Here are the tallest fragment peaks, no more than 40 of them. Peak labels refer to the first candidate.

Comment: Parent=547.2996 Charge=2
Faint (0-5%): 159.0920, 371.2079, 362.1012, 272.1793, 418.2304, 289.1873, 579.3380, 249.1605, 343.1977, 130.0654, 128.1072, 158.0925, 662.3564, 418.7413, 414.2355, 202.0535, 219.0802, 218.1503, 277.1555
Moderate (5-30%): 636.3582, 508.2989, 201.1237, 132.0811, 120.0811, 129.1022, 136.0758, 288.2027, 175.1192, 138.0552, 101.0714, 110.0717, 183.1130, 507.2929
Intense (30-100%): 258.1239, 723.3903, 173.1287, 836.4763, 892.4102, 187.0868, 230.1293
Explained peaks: y1 +R 175.1192, y4 +PHV 508.2989, y5 +A 579.3380, y6 +G 636.3582, y7 +S 723.3903, y8 +I 836.4763, y8++ 418.7413, b2 +AW 258.1239, b3 +I 371.2079, y1-NH3 158.0925, a2 230.1293, int(IS-CO) 173.1287, int(IS-H2O) 183.1130, int(IS) 201.1237, immonium H 110.0717, immonium W 159.0920
What it could be:
1. AWISGAPHVR (confidence 99%)
Mods: none
Formula: C50H76N16O12
Calculated mass: 1092.5829 Da
Precursor mass error: +1.6 ppm
Explained intensity: 71%
From protein: Asparagine--tRNA ligase (asnS, P39772)
Protein positions: 407-416
Protein's organism: Bacillus subtilis
Order not fixed by the main ion series: A1-W2, P7-V9

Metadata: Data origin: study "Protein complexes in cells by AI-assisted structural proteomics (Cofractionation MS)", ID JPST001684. The sample originates from Bacillus subtilis subsp. subtilis str. 168. Experimental condition: strain: 168. Cleavage enzyme: trypsin. Source instrument: Q Exactive.